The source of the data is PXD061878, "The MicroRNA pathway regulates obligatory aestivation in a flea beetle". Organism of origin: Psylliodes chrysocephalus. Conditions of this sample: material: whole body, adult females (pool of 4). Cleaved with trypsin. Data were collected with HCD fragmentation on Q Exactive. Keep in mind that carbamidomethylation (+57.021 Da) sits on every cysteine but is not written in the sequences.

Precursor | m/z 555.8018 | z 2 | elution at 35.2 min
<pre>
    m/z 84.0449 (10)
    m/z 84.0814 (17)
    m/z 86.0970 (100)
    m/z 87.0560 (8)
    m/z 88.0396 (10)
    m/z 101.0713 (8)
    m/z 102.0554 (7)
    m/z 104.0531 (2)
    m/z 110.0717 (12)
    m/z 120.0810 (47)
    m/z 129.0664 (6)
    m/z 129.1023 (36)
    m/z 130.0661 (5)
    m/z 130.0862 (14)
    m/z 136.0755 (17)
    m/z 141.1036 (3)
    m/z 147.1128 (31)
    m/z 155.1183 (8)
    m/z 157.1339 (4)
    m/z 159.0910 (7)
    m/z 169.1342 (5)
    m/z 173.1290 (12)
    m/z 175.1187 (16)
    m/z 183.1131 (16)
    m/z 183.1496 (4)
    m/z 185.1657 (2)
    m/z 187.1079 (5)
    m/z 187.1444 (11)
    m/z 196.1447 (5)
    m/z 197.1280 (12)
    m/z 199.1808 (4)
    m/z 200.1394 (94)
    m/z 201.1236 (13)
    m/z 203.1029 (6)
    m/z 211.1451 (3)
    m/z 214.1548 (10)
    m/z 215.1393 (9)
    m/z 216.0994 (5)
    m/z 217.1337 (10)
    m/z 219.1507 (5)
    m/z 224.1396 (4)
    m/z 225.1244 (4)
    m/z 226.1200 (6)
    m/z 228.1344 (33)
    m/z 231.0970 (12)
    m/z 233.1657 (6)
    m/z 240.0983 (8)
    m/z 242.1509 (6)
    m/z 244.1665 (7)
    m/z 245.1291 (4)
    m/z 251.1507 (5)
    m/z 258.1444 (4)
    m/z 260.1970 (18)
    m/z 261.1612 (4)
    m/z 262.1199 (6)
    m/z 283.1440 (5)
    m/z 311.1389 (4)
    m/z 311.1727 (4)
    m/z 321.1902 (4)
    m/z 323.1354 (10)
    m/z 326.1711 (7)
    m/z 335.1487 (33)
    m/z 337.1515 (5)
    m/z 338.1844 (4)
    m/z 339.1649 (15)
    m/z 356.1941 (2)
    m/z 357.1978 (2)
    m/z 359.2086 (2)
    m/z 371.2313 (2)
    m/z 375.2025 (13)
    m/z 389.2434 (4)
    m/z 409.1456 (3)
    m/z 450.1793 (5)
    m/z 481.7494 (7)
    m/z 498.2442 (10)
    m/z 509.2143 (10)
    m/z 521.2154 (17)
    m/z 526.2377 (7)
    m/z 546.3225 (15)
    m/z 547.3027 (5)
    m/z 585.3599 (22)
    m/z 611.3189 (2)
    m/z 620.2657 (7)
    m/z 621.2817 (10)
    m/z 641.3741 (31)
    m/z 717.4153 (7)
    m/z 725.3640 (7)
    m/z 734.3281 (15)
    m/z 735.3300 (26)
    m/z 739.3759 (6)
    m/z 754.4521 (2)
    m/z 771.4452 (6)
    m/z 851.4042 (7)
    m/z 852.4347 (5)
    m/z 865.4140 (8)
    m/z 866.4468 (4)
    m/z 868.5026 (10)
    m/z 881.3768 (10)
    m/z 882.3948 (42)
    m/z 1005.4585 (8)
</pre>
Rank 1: KNN[-17.0265]WPVEIK
Confidence: 50%
Other candidates: KN[-17.0265]NWPVEIK (25%); another sequence or form (25%)
These differ only in where the modification sits.
Fragment assignments, taking the likeliest candidate: 147.11: y1 +K | 260.20: y2 +I | 389.24: y3 +E | 585.36: y5 +PV | 771.45: y6 +W | 526.24: b4 | 851.40: b7 +PVE | 129.10: y1-H2O | 130.09: y1-NH3 | 371.23: y3-H2O | 226.12: b2-NH3 | 323.14: b3-NH3 | 509.21: b4-NH3 | 498.24: a4 | 326.17: int. PVE | 84.04: immonium E-H2O | 84.08: immonium K-NH3 | 86.10: immonium L/I | 87.06: immonium N | 102.06: immonium E | 159.09: immonium W